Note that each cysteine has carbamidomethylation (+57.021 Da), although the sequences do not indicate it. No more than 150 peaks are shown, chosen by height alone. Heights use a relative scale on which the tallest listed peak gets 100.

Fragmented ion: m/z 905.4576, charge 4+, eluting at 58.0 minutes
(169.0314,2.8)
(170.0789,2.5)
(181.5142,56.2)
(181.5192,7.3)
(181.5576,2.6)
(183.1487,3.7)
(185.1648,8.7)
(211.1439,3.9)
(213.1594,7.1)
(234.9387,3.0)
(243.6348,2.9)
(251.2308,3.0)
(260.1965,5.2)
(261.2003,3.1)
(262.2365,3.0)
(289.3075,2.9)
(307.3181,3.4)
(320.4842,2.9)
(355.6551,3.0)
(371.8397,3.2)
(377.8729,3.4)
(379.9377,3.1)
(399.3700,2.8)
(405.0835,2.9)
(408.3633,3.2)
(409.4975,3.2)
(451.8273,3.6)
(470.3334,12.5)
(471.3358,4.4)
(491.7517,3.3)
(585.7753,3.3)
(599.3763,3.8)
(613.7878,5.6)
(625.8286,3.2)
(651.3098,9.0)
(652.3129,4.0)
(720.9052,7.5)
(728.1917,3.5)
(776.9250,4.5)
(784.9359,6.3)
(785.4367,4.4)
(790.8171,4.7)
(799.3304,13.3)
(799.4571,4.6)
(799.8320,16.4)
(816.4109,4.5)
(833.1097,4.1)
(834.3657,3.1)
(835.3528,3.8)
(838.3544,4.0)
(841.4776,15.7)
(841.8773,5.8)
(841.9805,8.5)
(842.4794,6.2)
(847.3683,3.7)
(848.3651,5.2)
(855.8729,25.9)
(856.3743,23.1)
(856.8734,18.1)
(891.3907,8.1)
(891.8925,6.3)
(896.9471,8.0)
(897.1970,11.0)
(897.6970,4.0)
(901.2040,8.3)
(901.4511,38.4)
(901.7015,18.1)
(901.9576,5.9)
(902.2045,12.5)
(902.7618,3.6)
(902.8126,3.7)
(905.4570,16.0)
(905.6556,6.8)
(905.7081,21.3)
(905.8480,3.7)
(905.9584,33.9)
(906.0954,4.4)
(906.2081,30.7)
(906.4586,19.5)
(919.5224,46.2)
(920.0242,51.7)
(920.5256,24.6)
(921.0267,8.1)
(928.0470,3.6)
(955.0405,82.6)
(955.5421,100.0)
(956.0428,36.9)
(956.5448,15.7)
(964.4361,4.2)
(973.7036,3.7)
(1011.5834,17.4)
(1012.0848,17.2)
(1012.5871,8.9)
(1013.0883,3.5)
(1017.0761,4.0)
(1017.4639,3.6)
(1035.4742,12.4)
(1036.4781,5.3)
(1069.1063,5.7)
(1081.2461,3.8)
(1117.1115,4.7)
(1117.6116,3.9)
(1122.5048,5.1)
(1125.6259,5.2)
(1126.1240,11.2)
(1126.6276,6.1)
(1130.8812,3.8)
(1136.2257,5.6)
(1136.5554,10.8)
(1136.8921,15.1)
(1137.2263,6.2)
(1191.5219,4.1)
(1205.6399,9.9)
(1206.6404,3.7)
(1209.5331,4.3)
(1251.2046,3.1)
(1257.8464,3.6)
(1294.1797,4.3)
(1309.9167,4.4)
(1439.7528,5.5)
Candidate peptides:
* VLGEDHPDTASSCNNLAGVLQSLGRLDEAEPLLK, high
Modified residues: only the fixed ones; Elemental formula: C153H252N44O55S; Precursor mass error: +0.5 ppm; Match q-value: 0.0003; Organism: Chlamydomonas reinhardtii; Order not shown by the fragments: V1-L2, G3-H6, P7-T9, G18-V19, S22-D27, E28-A29, P31-L32, L33-K34
Annotation: y(2) +LK 260.1965 | y(4) +PL 470.3334 | y(5) +E 599.3763 | y(7) +EA 799.4571 | y(13)++ 720.9052 | y(14)++ +Q 784.9359 | y(15)++ +L 841.4776 | y(17)++ +GV 919.5224 | y(18)++ +A 955.0405 | y(19)++ +L 1011.5834 | y(21)++ +NN 1125.6259 | y(22)++ +C 1205.6399 | y(23)+++ +S 833.1097 | y(32)+++ 1136.2257 | b(2) +VL 213.1594 | b(6) 651.3098 | b(9) +PDT 964.4361 | b(10) +A 1035.4742 | b(11) +S 1122.5048 | b(12) +S 1209.5331 | b(15)++ +CNN 799.3304 | b(16)++ +L 855.8729 | b(17)++ +A 891.3907 | y(21)-NH3++ 1117.1115 | b(10)-H2O 1017.4639 | b(12)-H2O 1191.5219 | b(15)-NH3++ 790.8171 | a(2) 185.1648 | p-NH3++++ 901.2040 | p++++ 905.4570 | internal PL-CO 183.1487 | internal PL 211.1439 | y(4) isotope 471.3358 | b(6) isotope 652.3129 | y(14)++ isotope 785.4367 | b(15)++ isotope 799.8320 | y(15)++ isotope 841.9805 | y(15)++ 2nd isotope 842.4794 | b(16)++ isotope 856.3743 | b(16)++ 2nd isotope 856.8734 | b(17)++ isotope 891.8925 | p++++ isotope 905.7081 | p++++ 2nd isotope 905.9584 | p++++ 3rd isotope 906.2081 | y(17)++ isotope 920.0242 | y(17)++ 2nd isotope 920.5256 | y(17)++ 3rd isotope 921.0267 | y(18)++ isotope 955.5421 | y(18)++ 2nd isotope 956.0428 | y(18)++ 3rd isotope 956.5448 | y(19)++ isotope 1012.0848 | y(19)++ 2nd isotope 1012.5871 | y(19)++ 3rd isotope 1013.0883 | b(10) isotope 1036.4781 | y(21)-NH3++ isotope 1117.6116 | y(21)++ isotope 1126.1240 | y(21)++ 2nd isotope 1126.6276 | y(32)+++ isotope 1136.5554 | y(32)+++ 2nd isotope 1136.8921 | y(32)+++ 3rd isotope 1137.2263

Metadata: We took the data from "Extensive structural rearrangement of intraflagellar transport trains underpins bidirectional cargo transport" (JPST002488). The sample under study is from Chlamydomonas reinhardtii. Sample conditions: strain: CC-4422 (dhc1b-3, mt+); genotype: dhc1b-3 temperature-sensitive dynein-2 heavy chain mutant; material: cilia; treatment: 34 °C for 10 hours, in situ DSSO cross-linking; medium: Tris-acetate-phosphate (TAP); extract: DSSO cross-linked peptides, size exclusion chromatography fraction; fraction: SEC B2. Digest: trypsin. Instrument for these spectra: Orbitrap Eclipse.